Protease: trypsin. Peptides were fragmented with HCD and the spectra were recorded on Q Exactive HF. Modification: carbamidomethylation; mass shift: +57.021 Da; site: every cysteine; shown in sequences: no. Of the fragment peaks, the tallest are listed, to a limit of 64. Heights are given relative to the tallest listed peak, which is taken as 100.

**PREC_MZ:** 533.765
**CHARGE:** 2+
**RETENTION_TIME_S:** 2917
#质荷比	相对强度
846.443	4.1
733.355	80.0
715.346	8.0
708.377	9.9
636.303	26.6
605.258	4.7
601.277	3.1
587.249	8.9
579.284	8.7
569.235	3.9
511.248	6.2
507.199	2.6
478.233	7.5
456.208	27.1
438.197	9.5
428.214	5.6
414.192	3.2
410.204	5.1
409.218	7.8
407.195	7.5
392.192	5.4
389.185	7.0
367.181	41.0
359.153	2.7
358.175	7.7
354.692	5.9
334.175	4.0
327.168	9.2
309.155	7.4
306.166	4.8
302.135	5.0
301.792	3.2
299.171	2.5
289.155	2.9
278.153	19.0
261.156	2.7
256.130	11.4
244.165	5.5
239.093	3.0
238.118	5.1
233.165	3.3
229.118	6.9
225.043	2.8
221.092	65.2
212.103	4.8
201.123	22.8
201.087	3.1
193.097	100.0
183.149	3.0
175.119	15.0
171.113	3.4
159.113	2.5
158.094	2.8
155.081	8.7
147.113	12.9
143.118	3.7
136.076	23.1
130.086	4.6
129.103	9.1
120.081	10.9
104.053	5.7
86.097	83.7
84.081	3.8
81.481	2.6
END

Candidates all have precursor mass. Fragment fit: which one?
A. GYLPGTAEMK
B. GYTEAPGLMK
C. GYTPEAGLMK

It is A, GYLPGTAEMK.

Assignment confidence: 99%
Annotated peaks:
| m/z | ion |
|---|---|
| 84.081 | imm. K-NH3 |
| 86.097 | imm. L/I |
| 104.053 | imm. M |
| 129.103 | y1-H2O |
| 130.086 | y1-NH3 |
| 136.076 | imm. Y |
| 147.113 | y1 |
| 155.081 | int PG |
| 193.097 | a2 |
| 201.087 | int AE |
| 221.092 | b2 |
| 238.118 | int PGT-H2O |
| 256.130 | int PGT |
| 278.153 | y2 |
| 302.135 | int TAE |
| 327.168 | int PGTA |
| 334.175 | b3 |
| 358.175 | y7-H2O++ |
| 367.181 | y7++ |
| 389.185 | y3-H2O |
| 407.195 | y3 |
| 456.208 | int PGTAE |
| 478.233 | y4 |
| 579.284 | y5 |
| 587.249 | int PGTAEM |
| 636.303 | y6 |
| 715.346 | y7-H2O |
| 733.355 | y7 |
| 846.443 | y8 |